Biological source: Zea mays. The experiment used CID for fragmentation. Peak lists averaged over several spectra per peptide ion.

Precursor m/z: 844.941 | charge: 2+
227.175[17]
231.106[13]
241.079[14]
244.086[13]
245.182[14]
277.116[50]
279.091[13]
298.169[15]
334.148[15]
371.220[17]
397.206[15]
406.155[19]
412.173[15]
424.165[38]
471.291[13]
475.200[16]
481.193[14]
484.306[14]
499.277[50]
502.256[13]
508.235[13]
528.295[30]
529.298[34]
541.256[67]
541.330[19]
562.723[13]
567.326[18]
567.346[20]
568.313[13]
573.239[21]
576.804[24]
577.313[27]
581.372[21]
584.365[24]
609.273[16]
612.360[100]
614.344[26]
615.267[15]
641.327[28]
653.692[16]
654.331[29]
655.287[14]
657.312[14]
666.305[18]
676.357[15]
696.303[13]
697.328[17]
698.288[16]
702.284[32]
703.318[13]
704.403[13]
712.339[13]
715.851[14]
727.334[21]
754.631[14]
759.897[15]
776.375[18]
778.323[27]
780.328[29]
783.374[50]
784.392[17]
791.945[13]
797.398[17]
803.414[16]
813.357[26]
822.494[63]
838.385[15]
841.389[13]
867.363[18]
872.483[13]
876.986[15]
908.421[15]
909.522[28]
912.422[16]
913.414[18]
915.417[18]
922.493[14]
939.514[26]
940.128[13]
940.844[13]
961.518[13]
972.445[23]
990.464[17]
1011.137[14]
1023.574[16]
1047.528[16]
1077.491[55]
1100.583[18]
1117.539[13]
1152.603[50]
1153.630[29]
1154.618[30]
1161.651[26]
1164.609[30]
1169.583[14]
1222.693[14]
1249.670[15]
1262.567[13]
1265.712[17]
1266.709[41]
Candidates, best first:
1. LLISGGAPLSNEIEEF - 99%
Molecular formula: C76H121N17O26 | Monoisotopic mass: 1687.8669 Da | Explained intensity: 32% | Bond coverage: 10 of 15 | Order not fixed by the main ion series: I3-S4, P8-L9, E14-F16
Annotated peaks:
424.165: y3
780.328: y6
867.363: y7
1077.491: y9
1262.567: y12
227.175: b2
484.306: b5
541.330: b6
612.360: b7
822.494: b9
909.522: b10
1023.574: b11
1152.603: b12
1265.712: b13
277.116: y2-H2O
406.155: y3-H2O
584.365: a7
298.169: internal PLS
371.220: internal LISG
541.256: internal PLSNE
654.331: internal PLSNEI